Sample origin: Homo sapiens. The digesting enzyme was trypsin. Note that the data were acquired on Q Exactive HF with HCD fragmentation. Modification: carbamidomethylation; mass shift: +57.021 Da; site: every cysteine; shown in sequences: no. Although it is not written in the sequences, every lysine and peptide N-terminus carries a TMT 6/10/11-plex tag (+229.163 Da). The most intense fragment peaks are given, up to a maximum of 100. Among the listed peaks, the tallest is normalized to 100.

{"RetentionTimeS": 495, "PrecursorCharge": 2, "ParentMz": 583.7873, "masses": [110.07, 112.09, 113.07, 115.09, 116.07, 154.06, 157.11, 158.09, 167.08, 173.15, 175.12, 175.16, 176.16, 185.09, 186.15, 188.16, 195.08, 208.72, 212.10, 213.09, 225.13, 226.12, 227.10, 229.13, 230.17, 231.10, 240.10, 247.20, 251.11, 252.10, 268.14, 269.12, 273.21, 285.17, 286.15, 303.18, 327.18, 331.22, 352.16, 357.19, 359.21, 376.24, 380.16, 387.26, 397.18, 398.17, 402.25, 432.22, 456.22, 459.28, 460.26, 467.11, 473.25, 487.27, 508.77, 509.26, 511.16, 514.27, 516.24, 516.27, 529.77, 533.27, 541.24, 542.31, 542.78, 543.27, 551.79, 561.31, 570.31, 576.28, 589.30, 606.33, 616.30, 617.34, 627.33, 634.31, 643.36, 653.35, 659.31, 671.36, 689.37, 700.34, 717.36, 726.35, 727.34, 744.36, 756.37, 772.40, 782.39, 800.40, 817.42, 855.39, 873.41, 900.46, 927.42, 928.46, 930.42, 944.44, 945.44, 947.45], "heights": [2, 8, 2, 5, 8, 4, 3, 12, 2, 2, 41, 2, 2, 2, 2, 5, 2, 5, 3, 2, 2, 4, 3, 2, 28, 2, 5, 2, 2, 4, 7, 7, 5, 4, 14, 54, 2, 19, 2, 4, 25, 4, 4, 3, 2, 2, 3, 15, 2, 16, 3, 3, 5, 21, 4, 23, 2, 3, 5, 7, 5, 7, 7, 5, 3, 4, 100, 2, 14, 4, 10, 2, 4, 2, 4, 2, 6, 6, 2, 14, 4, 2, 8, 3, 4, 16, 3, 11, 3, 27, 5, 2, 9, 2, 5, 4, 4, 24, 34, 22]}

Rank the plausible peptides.
EQM[Oxidation]TEQR
Reliability: confident

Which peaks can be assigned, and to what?
immonium R-NH3 = 112.09, y1-H2O+ = 157.11, y1-NH3+ = 158.09, y1+ = 175.12, cleaved tag = 230.17, y2-H2O+ = 285.17, y2-NH3+ = 286.15, y2+ = 303.18, a1+ = 331.22, b1+ = 359.21, y3+ = 432.22, a2+ = 459.28, b2+ = 487.27, y4-NH3+ = 516.24, y4+ = 533.27, precursor-CH4SO++ = 551.79, b3-CH4SO+ = 570.31, y5-CH4SO+ = 616.30, b3+ = 634.31, b4-CH4SO+ = 671.36, y6-CH4SO+ = 744.36, b5-CH4SO+ = 800.40

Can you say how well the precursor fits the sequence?
From the calculated m/z, 583.7873, an error of 0.0 ppm follows.